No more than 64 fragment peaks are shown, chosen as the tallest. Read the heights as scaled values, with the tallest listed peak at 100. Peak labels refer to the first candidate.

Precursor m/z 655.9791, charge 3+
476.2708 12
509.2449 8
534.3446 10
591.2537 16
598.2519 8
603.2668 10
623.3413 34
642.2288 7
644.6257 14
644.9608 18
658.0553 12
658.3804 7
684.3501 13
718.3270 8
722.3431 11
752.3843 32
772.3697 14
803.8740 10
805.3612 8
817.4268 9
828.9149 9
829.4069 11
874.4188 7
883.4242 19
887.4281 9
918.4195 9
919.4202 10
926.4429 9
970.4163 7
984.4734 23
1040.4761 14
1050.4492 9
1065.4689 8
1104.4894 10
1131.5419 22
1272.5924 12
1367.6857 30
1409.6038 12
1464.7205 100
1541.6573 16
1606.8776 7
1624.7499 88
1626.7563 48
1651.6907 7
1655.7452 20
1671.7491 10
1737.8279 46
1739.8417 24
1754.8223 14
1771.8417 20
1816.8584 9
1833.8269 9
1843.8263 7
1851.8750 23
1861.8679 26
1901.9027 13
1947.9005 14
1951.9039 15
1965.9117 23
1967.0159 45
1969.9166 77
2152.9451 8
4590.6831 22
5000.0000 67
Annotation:
476.2708 → y(4)
623.3413 → y(5) +F
752.3843 → y(6) +E
883.4242 → y(7) +M
984.4734 → y(8) +T
1131.5419 → y(9) +F
1464.7205 → y(12) +PHV
1624.7499 → y(13) +C[Carbamidomethyl]
1737.8279 → y(14) +I
1851.8750 → y(15) +N
926.4429 → y(15) 2+
803.8740 → y(13)-H2O 2+
1965.9117 → precursor
Putative peptide: NNIC[Carbamidomethyl]PHVFTMEFSEIK, confident, 99%
PTMs: carbamidomethylation on C4; Monoisotopic mass: 1964.9125 Da; Mass error: +1.5 ppm; Bonds covered: 10 of 15

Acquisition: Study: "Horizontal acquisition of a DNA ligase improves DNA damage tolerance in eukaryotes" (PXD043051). Sample source (organism): Adineta vaga. Protein digestion was performed with trypsin. MS/MS acquired on timsTOF Pro.